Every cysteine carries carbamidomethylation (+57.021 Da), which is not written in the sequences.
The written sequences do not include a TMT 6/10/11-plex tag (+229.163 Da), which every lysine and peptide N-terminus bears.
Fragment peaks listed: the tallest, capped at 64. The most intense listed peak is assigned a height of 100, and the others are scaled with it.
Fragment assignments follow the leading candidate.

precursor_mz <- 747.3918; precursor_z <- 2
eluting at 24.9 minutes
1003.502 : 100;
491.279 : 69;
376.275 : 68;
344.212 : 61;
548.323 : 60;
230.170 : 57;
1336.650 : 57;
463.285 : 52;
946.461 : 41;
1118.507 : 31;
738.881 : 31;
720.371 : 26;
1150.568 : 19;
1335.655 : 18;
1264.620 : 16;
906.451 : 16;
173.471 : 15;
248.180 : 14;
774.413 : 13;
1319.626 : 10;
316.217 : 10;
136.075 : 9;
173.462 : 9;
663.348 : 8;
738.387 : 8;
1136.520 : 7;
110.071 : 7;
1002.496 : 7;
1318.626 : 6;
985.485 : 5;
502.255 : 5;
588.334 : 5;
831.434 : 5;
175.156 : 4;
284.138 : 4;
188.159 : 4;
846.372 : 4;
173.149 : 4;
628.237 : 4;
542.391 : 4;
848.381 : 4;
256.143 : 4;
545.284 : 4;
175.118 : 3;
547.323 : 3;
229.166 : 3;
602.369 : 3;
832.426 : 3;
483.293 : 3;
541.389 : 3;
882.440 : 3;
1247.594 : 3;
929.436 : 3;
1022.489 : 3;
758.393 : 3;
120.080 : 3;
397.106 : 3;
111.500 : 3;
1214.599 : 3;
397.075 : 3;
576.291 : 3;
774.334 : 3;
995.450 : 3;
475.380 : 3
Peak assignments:
y1 +K: 376.275
y3 +GD: 548.323
y4 +D: 663.348
y5 +G: 720.371
y6 +W: 906.451
y7++ +P: 502.255
y8 +F: 1150.568
b1 +N: 344.212
b2 +F: 491.279
b3 +P: 588.334
b4 +W: 774.413
b5 +G: 831.434
b6 +D: 946.461
b8 +GD: 1118.507
b6-NH3: 929.436
a1: 316.217
a2: 463.285
prec-H2O++: 738.387
prec-NH3++: 738.881
int(PW-CO): 256.143
int(PW): 284.138
int(PWGDGD): 628.237
Imm-F: 120.080
intact tag: 230.170
Likeliest peptide: NFPWGDGDK
Conf.: 0.99
PTMs: only the fixed ones
Molecular formula: C63[13C]8H102N14[15N]2O19
Calculated mass: 1492.7716 Da
Precursor mass error: -1.7 ppm
Bonds covered: 7 of 8
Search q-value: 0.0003
Taxon: Chaetomium thermophilum

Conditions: The biological source of the sample is Thermochaetoides thermophila. Experimental condition: strain: CGMCC 3.17990; material: mycelium; medium: CCM medium; time: 3 days growth; temperature: 30, 50 and 55 °C mixed in one TMT set; fraction: 1. The digestion used trypsin. The measurements used Q Exactive Plus as the mass spectrometer and HCD for fragmentation.